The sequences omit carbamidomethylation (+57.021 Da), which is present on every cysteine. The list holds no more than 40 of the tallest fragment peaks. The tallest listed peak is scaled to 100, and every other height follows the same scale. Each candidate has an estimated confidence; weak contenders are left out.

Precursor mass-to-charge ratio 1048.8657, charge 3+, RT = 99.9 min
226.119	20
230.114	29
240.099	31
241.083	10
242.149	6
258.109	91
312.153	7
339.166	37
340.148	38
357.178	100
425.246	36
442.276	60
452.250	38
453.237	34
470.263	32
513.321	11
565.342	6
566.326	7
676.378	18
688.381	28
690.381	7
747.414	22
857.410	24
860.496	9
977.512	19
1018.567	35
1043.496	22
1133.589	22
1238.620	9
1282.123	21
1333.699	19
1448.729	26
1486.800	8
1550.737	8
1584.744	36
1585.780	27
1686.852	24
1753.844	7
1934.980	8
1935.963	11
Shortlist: {"QEVILSGPGESLTFTHDTVDSALAYAPGIR": "99%"}
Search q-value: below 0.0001
Identified fragments: 226.119 is int APG; 230.114 is a2; 240.099 is b2-H2O; 241.083 is b2-NH3; 258.109 is b2; 339.166 is b3-H2O; 340.148 is b3-NH3; 357.178 is b3; 425.246 is y4-NH3; 442.276 is y4; 452.250 is b4-H2O; 453.237 is b4-NH3; 470.263 is b4; 513.321 is y5; 565.342 is b5-H2O; 566.326 is b5-NH3; 676.378 is y6; 747.414 is y7; 860.496 is y8; 1018.567 is y10; 1133.589 is y11; 1333.699 is y13; 1448.729 is y14; 1585.780 is y15; 1686.852 is y16; 1934.980 is y18

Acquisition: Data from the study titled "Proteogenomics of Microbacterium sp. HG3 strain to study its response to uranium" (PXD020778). Organism: Microbacterium sp. The sample: strain: HG3. Protease for the digest: trypsin. Mass spectrometer: Q Exactive HF.